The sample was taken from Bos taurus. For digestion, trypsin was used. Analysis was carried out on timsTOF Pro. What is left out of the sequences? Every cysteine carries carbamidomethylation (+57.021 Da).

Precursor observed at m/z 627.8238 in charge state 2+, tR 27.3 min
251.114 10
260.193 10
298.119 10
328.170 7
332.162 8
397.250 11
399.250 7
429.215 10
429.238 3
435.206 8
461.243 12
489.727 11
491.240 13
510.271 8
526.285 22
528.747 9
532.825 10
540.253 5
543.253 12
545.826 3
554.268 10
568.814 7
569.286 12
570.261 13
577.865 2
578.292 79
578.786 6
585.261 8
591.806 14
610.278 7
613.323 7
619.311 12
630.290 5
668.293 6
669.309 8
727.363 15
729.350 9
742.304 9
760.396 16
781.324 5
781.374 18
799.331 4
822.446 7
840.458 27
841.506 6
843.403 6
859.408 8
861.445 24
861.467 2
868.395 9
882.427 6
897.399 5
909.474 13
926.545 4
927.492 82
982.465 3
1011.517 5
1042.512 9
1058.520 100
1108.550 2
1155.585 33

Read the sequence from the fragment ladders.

The neutral mass is 1253.633 Da for the 2+ precursor at m/z 627.8238.

From a start of water plus a proton (19.018), the y ions read from the C-terminal end:
y2 260.193: +241.175 = possibly K + L/I
y3 397.250: +137.057 = H
y4 526.285: +129.035 = E
y5 613.323: +87.038 = S
y6 727.363: +114.040 = N
y7 840.458: +113.095 = L/I
y8 927.492: +87.034 = S
y9 1058.520: +131.028 = M
y10 1155.585: +97.065 = P
MH+ exceeds the last y ion by 99.06, corresponding to V

Beginning at a proton (1.007), read the b ions from the N-terminus:
b(n) 328.170: +327.163 = an unassigned stretch
b(n) 729.350: +401.180 = an unassigned stretch
b(n) 1108.550: +379.200 = an unassigned stretch
What remains between the final b ion and the whole peptide (MH+, less water)? 128.08 = K

From b 1108.550, y 260.193 and the neutral mass: 113.10 = L/I

The spectrum matches VPMSLNSEHLK, whose calculated mass is 1253.644 Da. The ladders do not distinguish L from I.

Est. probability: 0.99
What each peak is: 260.193: y2, 328.170: b3, 332.162: int. MSL, 397.250: y3, 429.215: int. PMSL, 489.727: b9-NH3(2+), 510.271: b5-H2O, 526.285: y4, 543.253: int. PMSLN, 569.286: y10-H2O(2+), 578.292: y10(2+), 613.323: y5, 619.311: p-NH3(2+), 630.290: int. PMSLNS, 727.363: y6, 729.350: b7, 822.446: y7-H2O, 840.458: y7, 909.474: y8-H2O, 927.492: y8, 1058.520: y9, 1108.550: b10, 1155.585: y10